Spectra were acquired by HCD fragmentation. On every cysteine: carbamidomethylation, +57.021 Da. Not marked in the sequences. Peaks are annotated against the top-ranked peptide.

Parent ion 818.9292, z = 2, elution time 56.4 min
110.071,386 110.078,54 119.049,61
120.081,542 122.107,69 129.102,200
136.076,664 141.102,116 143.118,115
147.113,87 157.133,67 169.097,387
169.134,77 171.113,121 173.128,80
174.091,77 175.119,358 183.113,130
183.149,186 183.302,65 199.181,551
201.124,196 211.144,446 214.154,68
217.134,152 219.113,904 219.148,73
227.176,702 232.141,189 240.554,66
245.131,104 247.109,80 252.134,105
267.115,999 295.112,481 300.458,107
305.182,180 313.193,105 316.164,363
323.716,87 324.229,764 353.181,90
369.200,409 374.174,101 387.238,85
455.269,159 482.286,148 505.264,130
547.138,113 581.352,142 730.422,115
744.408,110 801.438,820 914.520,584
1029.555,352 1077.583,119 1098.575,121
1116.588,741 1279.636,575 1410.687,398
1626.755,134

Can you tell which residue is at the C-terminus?
The residue is arginine (R).

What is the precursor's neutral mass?
(m/z − 1.00728) × 2 = 1635.844 Da.

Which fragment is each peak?
* 175.119 = y1
* 232.141 = y2
* 369.200 = y3
* 482.286 = y4
* 581.352 = y5
* 801.438 = y7
* 914.520 = y8
* 1029.555 = y9
* 1116.588 = y10
* 1279.636 = y11
* 1410.687 = y12
* 227.176 = b2
* 1098.575 = y10-H2O
* 199.181 = a2
* 143.118 = internal-LG-CO
* 171.113 = internal-LG
* 245.131 = internal-LM
* 267.115 = internal-MY-CO
* 295.112 = internal-MY
* 110.071 = Imm-H
* 136.076 = Imm-Y

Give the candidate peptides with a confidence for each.
LLMYSDLGYVIHGR
Reliability: 99%
Other possibilities: nothing close

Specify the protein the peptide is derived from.
Ectonucleotide pyrophosphatase/phosphodiesterase family member 7 (ENPP7, Q6UWV6), residues 330 to 343.

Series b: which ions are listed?
b2.

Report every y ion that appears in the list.
y1, y2, y3, y4, y5, y7, y8, y9, y10, y11 and y12.

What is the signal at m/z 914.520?
m/z 914.520 is due to y8, that is, the last 8 residues (LGYVIHGR), charge 1+.